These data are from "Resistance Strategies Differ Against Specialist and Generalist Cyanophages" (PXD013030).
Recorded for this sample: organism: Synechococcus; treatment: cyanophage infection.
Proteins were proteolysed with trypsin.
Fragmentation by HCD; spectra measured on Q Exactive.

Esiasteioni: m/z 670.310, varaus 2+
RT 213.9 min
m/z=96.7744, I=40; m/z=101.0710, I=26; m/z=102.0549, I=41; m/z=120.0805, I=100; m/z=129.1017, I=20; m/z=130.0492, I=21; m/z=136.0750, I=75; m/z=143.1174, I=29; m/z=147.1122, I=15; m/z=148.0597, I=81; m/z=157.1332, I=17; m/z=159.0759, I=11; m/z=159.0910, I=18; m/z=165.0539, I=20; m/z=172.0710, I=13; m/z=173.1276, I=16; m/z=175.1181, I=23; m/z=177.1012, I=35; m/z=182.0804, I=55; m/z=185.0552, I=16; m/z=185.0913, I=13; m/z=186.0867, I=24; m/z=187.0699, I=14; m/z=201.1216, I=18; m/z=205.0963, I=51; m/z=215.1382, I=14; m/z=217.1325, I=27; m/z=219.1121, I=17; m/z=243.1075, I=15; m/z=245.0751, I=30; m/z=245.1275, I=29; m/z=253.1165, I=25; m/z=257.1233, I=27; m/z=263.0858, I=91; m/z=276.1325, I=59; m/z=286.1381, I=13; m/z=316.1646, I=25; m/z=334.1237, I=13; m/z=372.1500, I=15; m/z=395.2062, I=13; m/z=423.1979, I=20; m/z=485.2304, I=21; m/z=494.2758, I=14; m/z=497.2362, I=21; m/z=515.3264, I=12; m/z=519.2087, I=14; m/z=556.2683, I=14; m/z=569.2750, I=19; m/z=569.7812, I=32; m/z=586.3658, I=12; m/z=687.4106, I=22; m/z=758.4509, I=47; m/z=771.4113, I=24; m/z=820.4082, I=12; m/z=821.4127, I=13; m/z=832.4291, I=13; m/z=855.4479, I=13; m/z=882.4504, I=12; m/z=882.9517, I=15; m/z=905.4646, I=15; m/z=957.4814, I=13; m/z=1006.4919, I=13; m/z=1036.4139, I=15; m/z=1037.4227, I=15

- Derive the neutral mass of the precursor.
  1338.605 Da, found by subtracting 1.00728 from the m/z and multiplying the difference by 2.

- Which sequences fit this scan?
  * GFAFVDLANAADE: almost certain, 99%

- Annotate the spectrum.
  Imm-F 120.0805; y2 263.0858; y1 148.0597; b3 276.1325; b2 205.0963; Imm-E 102.0549; a2 177.1012; y2-H2O 245.0751; int ANA 257.1233; y1-H2O 130.0492; b4 423.1979; int NAAD 372.1500; b10 1006.4919; y3 334.1237; a4 395.2062; b8 821.4127

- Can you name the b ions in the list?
  b2, b3, b4, b8 and b10.

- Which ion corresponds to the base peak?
  That's Imm-F at m/z 120.0805, in other words the immonium ion of phenylalanine.

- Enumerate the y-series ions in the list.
  y1, y2 and y3.